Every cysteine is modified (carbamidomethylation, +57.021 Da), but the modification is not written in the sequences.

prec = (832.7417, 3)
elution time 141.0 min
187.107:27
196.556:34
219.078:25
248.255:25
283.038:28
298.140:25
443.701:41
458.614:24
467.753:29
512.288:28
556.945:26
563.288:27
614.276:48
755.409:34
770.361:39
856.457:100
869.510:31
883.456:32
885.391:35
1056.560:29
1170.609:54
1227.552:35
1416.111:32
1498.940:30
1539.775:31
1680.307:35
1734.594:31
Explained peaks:
512.288 y4
755.409 y7
856.457 y8
1056.560 y10
1170.609 y11
770.361 b6
885.391 b7
1227.552 b10
614.276 b10(2+)
Matches:
#1 PM[Oxidation]FHQLDINDVNSITTAAAFFK (65%)
#2 P[Oxidation]MFHQLDINDVNSITTAAAFFK (20%)
Precursor neutral mass: 2495.203 Da

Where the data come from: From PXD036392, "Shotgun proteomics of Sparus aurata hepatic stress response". The sample material stems from Sparus aurata. Sample conditions: material: liver; trial: hypoxia; time: 48 h. Protein cleavage by trypsin. Tandem mass spectra were obtained on Q Exactive.